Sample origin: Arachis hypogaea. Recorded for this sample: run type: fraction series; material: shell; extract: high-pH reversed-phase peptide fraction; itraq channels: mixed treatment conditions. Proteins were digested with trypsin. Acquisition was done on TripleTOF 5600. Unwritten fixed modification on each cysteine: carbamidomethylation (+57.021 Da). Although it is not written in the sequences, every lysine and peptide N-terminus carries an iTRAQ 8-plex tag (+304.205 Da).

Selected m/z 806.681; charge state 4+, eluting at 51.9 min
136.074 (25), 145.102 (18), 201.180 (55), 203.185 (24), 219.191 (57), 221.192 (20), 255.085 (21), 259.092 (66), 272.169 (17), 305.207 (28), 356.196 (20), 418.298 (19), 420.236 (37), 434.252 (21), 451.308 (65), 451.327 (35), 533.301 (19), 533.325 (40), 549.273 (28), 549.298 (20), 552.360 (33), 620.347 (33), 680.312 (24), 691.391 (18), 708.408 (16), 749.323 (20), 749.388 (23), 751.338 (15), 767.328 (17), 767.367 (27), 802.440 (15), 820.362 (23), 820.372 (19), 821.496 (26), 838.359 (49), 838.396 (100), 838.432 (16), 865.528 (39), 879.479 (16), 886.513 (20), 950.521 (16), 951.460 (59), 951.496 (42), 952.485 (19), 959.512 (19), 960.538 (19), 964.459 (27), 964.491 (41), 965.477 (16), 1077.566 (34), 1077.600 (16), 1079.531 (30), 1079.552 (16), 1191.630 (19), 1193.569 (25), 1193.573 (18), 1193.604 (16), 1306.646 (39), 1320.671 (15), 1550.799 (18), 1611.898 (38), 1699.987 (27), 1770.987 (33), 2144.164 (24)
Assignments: 451.327 -> y1 +K | 708.408 -> y3 +QE | 821.496 -> y4 +L | 1699.987 -> y9 | 1770.987 -> y10 +A | 434.252 -> b1 +E | 549.273 -> b2 +D | 680.312 -> b3 +M | 767.367 -> b4 +S | 838.396 -> b5 +A | 951.460 -> b6 +L | 1079.531 -> b7 +Q | 1193.573 -> b8 +N | 1306.646 -> b9 +L | 691.391 -> y3-NH3 | 950.521 -> y11-H2O 2+ | 820.372 -> b5-H2O | 1193.604 -> b16-NH3 2+ | 802.440 -> precursor-NH3 4+ | 305.207 -> intact tag
Ranking:
1) EDMSALQNLFASTKEELQEK: 0.99
PTMs: only the fixed ones
Chemical formula: C119[13C]21H231N34[15N]3O46S
Intensity explained: 33%
Cleavages seen: 14 of 19
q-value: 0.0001
Observed mass: 3222.695 Da
Order not fixed by the main ion series: S12-E16, Q18-E19